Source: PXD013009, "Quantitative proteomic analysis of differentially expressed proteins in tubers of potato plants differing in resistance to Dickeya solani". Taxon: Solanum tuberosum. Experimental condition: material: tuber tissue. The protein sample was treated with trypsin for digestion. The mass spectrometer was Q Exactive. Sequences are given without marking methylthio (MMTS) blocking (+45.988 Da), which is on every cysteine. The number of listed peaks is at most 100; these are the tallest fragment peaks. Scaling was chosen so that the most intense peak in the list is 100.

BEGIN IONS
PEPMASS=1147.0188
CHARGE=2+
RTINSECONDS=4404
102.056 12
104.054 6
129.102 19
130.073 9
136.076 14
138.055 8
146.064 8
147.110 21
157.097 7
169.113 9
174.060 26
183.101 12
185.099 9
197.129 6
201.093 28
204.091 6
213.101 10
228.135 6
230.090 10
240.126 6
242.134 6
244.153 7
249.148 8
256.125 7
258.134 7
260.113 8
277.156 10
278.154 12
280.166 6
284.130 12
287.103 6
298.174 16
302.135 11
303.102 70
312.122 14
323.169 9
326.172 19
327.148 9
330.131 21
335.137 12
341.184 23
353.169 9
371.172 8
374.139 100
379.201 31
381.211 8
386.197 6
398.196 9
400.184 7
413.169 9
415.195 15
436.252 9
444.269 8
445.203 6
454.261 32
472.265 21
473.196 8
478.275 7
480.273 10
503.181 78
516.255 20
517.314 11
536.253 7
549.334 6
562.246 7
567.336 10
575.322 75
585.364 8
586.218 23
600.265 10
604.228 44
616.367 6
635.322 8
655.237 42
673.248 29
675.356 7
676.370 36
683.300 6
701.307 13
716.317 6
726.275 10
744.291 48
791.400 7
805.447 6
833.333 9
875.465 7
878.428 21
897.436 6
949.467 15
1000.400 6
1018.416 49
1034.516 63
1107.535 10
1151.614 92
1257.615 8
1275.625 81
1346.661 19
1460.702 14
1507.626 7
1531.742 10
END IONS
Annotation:
147.110: y1 +K
278.154: y2 +M
379.201: y3 +T
575.322: y5 +PV
676.370: y6 +T
791.400: y7 +D
878.428: y8 +S
949.467: y9 +A
1107.535: y11 +SA
1275.625: y13 +PA
1346.661: y14 +A
1460.702: y15 +N
1531.742: y16 +A
174.060: b1 +[+42.0106]-M
303.102: b2 +E
374.139: b3 +A
503.181: b4 +E
604.228: b5 +T
833.333: b8 +SAA
1018.416: b10 +NA
129.102: y1-H2O
1257.615: y13-H2O
586.218: b5-H2O
673.248: b6-H2O
744.291: b7-H2O
1000.400: b10-H2O
146.064: a1
197.129: int(PV)
280.166: int(TPV-H2O)
298.174: int(TPV)
302.135: int(AET)
330.131: int(EAE)
102.056: immonium E
104.054: immonium M
Rank 1: [+42.0106]-MEAETSAANAPASAASDTPVTMK
Conf.: 99%
Also possible: n/a
PTMs: acetylation on the N-terminus | Chemical formula: C93H153N25O38S2 | Theoretical neutral mass: 2292.0250 Da | Error: -0.8 ppm | From protein: UspA domain-containing protein (KY290_001198, A0ABQ7WLJ6) | Residues: 1-23 | Organism: Solanum tuberosum | Order taken from the database: S6-A7, P11-A12, S13-A14, P19-V20